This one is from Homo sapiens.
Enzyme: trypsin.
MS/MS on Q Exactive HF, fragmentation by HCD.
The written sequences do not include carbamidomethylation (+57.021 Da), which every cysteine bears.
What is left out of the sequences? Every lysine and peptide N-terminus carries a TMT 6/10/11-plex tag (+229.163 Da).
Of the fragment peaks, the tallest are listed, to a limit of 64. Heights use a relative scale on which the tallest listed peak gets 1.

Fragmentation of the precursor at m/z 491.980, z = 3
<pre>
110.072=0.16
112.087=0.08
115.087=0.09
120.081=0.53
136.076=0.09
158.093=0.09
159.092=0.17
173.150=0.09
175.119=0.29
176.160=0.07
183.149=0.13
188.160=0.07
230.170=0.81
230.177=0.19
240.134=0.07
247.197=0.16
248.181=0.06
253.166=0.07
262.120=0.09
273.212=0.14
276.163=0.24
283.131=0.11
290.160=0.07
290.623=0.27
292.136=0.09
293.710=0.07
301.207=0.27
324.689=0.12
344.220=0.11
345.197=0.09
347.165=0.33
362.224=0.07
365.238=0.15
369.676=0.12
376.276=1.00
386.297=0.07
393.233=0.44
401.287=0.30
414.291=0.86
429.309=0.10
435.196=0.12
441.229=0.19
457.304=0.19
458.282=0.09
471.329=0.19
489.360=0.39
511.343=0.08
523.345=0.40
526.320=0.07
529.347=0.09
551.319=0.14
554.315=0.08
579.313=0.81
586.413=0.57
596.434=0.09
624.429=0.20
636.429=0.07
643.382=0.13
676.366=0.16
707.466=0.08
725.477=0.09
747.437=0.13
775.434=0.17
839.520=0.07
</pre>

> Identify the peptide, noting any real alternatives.
YWPVIPLK, probability 99%

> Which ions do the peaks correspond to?
Y immonium = 136.076 | W immonium = 159.092 | whole tag = 230.170 | y3(2+) = 293.710 | a1 = 365.238 | y1 = 376.276 | b1 = 393.233 | y2 = 489.360 | a2 = 551.319 | b2 = 579.313 | y3 = 586.413 | b3 = 676.366 | a4 = 747.437 | b4 = 775.434

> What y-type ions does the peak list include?
y1, y2 and y3.